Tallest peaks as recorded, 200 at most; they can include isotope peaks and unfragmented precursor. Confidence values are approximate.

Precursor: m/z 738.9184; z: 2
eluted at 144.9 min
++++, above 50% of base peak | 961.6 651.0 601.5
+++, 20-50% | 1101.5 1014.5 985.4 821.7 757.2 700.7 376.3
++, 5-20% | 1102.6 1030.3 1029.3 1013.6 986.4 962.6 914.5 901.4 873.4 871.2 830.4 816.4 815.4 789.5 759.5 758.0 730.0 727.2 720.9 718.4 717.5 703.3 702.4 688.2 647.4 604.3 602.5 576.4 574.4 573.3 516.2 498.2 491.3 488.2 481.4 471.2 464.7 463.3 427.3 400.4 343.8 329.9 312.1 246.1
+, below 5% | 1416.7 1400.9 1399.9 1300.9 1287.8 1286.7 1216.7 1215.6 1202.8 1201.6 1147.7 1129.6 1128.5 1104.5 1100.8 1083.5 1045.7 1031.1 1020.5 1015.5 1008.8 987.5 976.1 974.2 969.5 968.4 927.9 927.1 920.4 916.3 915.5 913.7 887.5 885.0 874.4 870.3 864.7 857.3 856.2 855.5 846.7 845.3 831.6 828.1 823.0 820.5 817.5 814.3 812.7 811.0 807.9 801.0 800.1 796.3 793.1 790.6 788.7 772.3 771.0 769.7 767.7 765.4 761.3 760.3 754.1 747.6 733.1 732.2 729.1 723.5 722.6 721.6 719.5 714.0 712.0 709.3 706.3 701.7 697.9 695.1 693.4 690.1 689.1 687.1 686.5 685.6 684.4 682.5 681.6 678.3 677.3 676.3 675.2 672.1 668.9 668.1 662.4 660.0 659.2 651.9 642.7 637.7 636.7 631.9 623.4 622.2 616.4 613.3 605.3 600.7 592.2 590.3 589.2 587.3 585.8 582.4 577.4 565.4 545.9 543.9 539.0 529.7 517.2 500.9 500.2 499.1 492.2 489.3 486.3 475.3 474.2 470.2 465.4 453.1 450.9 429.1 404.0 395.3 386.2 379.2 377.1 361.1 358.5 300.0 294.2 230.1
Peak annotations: 961.6 [y6] | 1101.5 [b9] | 376.3 [y1] | 491.3 [y2] | 574.4 [y7²⁺] | 962.6 [y6 iso1] | 481.4 [y6²⁺] | 516.2 [b4] | 604.3 [y3] | 730.0 [precursor-H2O²⁺] | 488.2 [a4] | 498.2 [b4-H2O] | 717.5 [y4] | 1102.6 [b9 iso1] | 312.1 [b3-H2O] | 873.4 [b7] | 517.2 [b4 iso1] | 855.5 [b7-H2O] | 613.3 [b5] | 968.4 [b8-H2O] | 1147.7 [y7] | 605.3 [y3 iso1] | 874.4 [b7 iso1] | 969.5 [b8-H2O iso1] | 499.1 [b4-H2O iso1] | 492.2 [y2 iso1]
Best match: ESLWPFLIDK[+229.1629] [0.99]
Modifications: a TMT 6/10/11-plex tag on K10; Elemental formula: C69[13C]4H110N13[15N]O18; Error: -0.3 ppm; Intensity explained: 28%; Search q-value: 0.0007; From protein: Methionine adenosyltransferase 2 subunit beta (MAT2B, Q9NZL9); Residues the ladder does not order: E1-L3

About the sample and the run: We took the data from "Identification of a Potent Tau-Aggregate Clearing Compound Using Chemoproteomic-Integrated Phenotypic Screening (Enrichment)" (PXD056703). The material is from Homo sapiens. Chemoproteomic target identification for a tau-aggregate clearing compound: SH-SY5Y cells were treated with photoaffinity/alkyne probe compounds with or without excess competitor compound, and probe-labelled proteins were enriched and quantified by TMT multiplexing. The study aims to find the protein targets (e.g. ER thioredoxin-domain proteins) that mediate tau aggregate clearance. Live SH-SY5Y cells treated with probe (5 µM) ± competitor (25 µM) 30 min; lysis, CuAAC click to biotin-azide, MeOH/CHCl3 precipitation, reduction/alkylation, streptavidin enrichment, on-bead trypsin digestion, TMT labelling, fractionation; Orbitrap Fusion Lumos. Recorded for this sample: strain: SH-SY5Y; material: cell lysate; extract: streptavidin enrichment of probe-labelled proteins. The proteins underwent trypsin digestion. Tandem mass spectra were obtained on Orbitrap Fusion Lumos by means of CID fragmentation. The fragment scans are low resolution (about ±0.5 m/z).